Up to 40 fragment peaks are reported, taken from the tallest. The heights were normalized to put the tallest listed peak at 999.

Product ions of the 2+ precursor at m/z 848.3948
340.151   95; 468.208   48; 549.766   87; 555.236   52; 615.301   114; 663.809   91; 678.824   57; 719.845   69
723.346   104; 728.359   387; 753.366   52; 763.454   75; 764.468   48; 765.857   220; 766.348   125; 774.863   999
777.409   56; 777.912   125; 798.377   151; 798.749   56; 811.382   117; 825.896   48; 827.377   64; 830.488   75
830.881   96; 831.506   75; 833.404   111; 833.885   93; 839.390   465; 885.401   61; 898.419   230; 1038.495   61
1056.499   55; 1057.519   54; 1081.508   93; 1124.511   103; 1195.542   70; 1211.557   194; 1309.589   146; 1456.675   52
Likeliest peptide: [Gln->pyro-Glu]-QEVQSSRSGRGGNFGF
How sure: almost certain
Modified residues: cyclisation to pyroglutamate on the N-terminus; Elemental formula: C71H106N24O25; Error: -0.6 ppm; Matched intensity: 53%; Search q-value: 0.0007; Source protein: Heterogeneous nuclear ribonucleoproteins A2/B1 (HNRNPA2B1, P22626); Protein positions: 194-209; Protein's organism: Homo sapiens; Stretches of unproven order: Q1-E2, S6-R7, G9-R10, G11-N13, F14-G15
Ions assigned:
* 340.151 = b3
* 468.208 = b4
* 549.766 = b10^2+
* 555.236 = b5
* 663.809 = b13^2+
* 678.824 = y13^2+
* 719.845 = y14-17^2+
* 728.359 = y14^2+
* 765.857 = b15^2+
* 798.377 = b7
* 811.382 = y8
* 839.390 = precursor-18^2+
* 885.401 = b8
* 898.419 = y9
* 1081.508 = b10-17
* 1124.511 = y11-17
* 1195.542 = b12-17
* 1211.557 = y12-17
* 1309.589 = b13-17
* 1456.675 = b14-17

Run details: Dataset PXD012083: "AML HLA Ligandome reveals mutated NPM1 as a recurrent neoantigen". The origin of the sample is Homo sapiens. Experimental condition: material: peripheral blood mononuclear cells; clinical group: acute myeloid leukemia; extract: HLA-bound peptides (immunoprecipitation). Keep in mind that nobody digested this sample with a protease before measuring it. Precursor fragmentation: CID.